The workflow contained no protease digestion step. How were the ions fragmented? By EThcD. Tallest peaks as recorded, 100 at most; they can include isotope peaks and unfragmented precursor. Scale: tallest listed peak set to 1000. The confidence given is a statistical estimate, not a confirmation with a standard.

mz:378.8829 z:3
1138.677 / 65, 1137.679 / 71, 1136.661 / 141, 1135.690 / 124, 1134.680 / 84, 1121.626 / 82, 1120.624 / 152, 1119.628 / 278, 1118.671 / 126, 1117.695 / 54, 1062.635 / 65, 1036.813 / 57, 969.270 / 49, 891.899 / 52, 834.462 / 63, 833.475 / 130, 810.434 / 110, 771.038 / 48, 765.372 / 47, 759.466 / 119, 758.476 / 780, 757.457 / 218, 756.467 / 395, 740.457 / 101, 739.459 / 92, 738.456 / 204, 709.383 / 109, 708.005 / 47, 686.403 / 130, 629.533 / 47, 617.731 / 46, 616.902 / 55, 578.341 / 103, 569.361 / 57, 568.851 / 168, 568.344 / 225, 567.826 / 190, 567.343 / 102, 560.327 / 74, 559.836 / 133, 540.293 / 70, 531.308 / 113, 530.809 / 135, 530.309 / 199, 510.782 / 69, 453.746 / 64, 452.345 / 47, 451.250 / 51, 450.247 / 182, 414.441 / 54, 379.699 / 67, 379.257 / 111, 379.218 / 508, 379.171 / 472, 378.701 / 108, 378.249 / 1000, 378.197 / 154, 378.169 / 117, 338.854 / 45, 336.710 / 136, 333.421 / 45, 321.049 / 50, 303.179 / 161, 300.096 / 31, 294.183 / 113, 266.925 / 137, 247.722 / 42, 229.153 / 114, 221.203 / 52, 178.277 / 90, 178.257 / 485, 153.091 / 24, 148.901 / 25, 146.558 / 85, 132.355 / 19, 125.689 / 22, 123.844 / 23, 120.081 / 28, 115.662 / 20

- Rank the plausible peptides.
  ERFKMTIPL (prob. 99%)

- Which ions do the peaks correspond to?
  229.15 -> y2+, 686.40 -> z6+, 833.48 -> z7+, 453.75 -> b7++, 303.18 -> c2+, 450.25 -> c3+, 578.34 -> c4+, 709.38 -> c5+, 810.43 -> c6+, 510.78 -> c8++, 567.83 -> precursor++, 120.08 -> F immonium, 451.25 -> c3+ isotope

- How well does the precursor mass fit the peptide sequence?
  Calculation gives m/z 378.8828, hence an error of +0.1 ppm.

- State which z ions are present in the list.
  z6 and z7.